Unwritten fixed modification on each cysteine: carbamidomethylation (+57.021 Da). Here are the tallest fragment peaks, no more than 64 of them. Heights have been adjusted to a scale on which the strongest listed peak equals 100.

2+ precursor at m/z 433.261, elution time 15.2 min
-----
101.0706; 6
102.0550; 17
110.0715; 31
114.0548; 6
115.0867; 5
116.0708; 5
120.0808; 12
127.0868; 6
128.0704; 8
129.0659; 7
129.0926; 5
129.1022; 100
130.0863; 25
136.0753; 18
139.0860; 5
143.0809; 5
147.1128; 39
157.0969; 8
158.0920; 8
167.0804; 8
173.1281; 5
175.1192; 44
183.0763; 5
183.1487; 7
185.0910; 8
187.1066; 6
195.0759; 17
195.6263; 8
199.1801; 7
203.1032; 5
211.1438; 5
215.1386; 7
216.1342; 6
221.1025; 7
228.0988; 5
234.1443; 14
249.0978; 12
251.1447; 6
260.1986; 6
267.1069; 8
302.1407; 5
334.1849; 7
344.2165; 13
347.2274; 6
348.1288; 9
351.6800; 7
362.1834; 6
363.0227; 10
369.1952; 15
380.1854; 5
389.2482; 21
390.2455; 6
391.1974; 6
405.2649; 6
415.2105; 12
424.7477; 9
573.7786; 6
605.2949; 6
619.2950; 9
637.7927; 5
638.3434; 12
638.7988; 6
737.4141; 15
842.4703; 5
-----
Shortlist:
  KVYQISK (0.98)
PTMs: none
Chemical formula: C40H68N10O11
Monoisotopic mass: 864.5069 Da
Intensity explained: 37%
Backbone bonds with an ion: 5 of 6
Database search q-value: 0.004
Measured neutral mass: 864.507 Da
Explained peaks: 101.0706 [Imm-Q]; 129.1022 [y1-H2O]; 130.0863 [y1-NH3]; 136.0753 [Imm-Y]; 147.1128 [y1]; 211.1438 [b2-NH3]; 216.1342 [y2-H2O]; 234.1443 [y2]; 251.1447 [b4-H2O++]; 347.2274 [y3]; 391.1974 [internal VYQ]; 424.7477 [precursor-NH3++]; 638.3434 [y5]; 737.4141 [y6]

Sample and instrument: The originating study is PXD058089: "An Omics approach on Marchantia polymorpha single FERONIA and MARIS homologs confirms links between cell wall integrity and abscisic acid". Organism(s): Marchantia polymorpha. Experimental condition: run type: fraction series; material: thallus with rhizoids; pooled conditions: Tak-1, Tak-2, Mpfer-1, Mpmri-1; extract: strong cation exchange fractionation; fraction: SCX fraction 8. For digestion, trypsin was used. Instrument: Q Exactive Plus, HCD.